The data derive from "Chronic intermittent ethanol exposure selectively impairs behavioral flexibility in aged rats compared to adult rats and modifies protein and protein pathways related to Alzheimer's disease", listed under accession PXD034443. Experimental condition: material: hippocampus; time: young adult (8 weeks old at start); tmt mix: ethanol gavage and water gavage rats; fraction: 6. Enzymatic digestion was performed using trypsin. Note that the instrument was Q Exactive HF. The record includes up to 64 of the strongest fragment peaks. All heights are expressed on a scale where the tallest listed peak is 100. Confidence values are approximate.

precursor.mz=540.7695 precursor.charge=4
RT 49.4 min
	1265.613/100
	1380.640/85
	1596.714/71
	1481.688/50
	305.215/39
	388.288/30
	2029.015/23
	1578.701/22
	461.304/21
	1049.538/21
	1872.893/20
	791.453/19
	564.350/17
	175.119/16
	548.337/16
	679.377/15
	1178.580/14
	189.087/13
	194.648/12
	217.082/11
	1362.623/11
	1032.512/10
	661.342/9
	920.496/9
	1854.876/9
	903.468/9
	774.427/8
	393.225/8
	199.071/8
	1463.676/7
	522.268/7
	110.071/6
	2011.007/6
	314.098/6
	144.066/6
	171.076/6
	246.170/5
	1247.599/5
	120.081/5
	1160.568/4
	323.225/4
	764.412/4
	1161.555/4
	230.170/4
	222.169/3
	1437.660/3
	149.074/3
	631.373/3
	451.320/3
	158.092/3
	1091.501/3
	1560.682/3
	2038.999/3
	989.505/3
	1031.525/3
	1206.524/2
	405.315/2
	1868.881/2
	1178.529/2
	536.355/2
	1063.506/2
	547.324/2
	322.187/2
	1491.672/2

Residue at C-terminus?
R (arginine).

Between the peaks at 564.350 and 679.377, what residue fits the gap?
The gap is 115.027, which matches aspartate (D), residue mass 115.027.

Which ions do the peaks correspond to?
175.12 y1; 322.19 y2; 393.23 y3; 522.27 y4; 791.45 y6; 920.50 y7; 1049.54 y8; 1178.58 y9; 1265.61 y10; 1380.64 y11; 1481.69 y12; 1596.71 y13; 2029.02 y14; 564.35 b2; 679.38 b3; 158.09 y1-NH3; 661.34 y5-NH3; 774.43 y6-NH3; 903.47 y7-NH3; 1031.53 y8-H2O; 1032.51 y8-NH3; 1160.57 y9-H2O; 1161.56 y9-NH3; 1247.60 y10-H2O; 1362.62 y11-H2O; 1463.68 y12-H2O; 1578.70 y13-H2O; 2011.01 y14-H2O; 547.32 b2-NH3; 536.36 a2; 189.09 internal DT-CO; 199.07 internal DT-H2O; 217.08 internal DT; 548.34 internal K[TMTpro]D; 764.41 internal K[TMTpro]DTD; 120.08 Imm-F; 305.22 intact tag

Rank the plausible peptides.
MK[TMTpro]DTDSEEEIREAFR - confident, 99%

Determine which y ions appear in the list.
y1, y2, y3, y4, y6, y7, y8, y9, y10, y11, y12, y13 and y14.

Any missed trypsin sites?
2 altogether: after K2 and R11.